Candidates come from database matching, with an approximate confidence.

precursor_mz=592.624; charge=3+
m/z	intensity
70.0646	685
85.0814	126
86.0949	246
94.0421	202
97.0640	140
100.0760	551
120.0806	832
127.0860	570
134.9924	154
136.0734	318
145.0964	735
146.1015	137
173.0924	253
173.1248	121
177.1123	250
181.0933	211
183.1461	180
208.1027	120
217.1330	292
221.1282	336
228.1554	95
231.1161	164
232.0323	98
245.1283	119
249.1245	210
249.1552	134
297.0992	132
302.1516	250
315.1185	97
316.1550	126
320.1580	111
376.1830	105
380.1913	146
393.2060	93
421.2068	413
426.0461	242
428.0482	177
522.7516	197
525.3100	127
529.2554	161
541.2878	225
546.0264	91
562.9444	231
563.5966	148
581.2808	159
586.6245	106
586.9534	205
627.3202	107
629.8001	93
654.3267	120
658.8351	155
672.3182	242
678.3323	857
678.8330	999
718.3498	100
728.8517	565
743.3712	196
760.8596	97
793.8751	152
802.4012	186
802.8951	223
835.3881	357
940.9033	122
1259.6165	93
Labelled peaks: 70.0646 is immonium P | 86.0949 is immonium L/I | 120.0806 is immonium F | 136.0734 is immonium Y | 145.0964 is a_2 | 146.1015 is a_2+i | 173.0924 is b_2 | 217.1330 is int. PF-CO | 221.1282 is int. TF-CO | 245.1283 is int. PF | 249.1245 is int. TF | 302.1516 is b_3-H2O | 320.1580 is b_3 | 421.2068 is b_4 | 541.2878 is y_4 | 586.6245 is precursor-H2O³⁺ | 586.9534 is precursor-NH3³⁺ | 629.8001 is y_9²⁺ | 654.3267 is y_5-H2O | 672.3182 is y_5 | 678.3323 is y_10²⁺ | 678.8330 is y_10²⁺+i | 728.8517 is y_11²⁺ | 793.8751 is y_12-NH3²⁺ | 802.4012 is y_12²⁺ | 835.3881 is y_6
Best hit: ATFTPFYIYMHTQR
Conf.: 99%
Alternatives: none
Formula: C84H118N20O21S; Cleavages seen: 7 of 13; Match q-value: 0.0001; Residues whose order the peaks leave open: A1-T2, F6-I8, H11-R14

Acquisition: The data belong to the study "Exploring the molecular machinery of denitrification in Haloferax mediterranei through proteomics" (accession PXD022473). The sample analysed here came from Haloferax mediterranei ATCC 33500. The sample: strain: R-4 (ATCC 33500); material: membrane fraction (detergent micelles); genotype: wild type; treatment: anaerobic with 50 mM nitrate (denitrifying); time: 6 days anaerobic incubation; medium: 20% salt water with 0.5% yeast extract; extract: Triton X-100 solubilised membrane proteins; method: reversed-phase peptide LC, positive ESI QTOF, Auto MS/MS. Peptides were produced with trypsin as the protease. Fragmentation was carried out by CID.